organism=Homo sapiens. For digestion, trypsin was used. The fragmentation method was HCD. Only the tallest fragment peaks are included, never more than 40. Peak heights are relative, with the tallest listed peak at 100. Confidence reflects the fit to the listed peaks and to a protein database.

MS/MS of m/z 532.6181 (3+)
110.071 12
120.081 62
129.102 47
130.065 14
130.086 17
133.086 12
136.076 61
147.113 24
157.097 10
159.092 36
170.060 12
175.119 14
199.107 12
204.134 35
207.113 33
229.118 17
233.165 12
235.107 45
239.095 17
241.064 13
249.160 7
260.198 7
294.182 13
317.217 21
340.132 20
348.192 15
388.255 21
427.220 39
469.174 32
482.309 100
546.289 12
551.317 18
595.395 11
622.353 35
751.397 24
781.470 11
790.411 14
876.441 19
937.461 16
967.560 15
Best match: YAIPTIDAEAYAIGK (prob. 99%)
Calculated monoisotopic mass: 1594.8243 Da | Matched intensity: 48% | Protein match: E3 ubiquitin-protein ligase RBBP6 (RBBP6, Q7Z6E9) | Species: Homo sapiens | Precursor neutral mass: 1594.832 Da
Assignments: [(129.102, "y1-H2O"), (130.086, "y1-NH3"), (136.076, "imm. Y"), (147.113, "y1"), (204.134, "y2"), (207.113, "a2"), (235.107, "b2"), (317.217, "y3"), (348.192, "b3"), (388.255, "y4"), (427.220, "internal PTID"), (546.289, "b5"), (551.317, "y5"), (622.353, "y6"), (751.397, "y7"), (937.461, "y9")]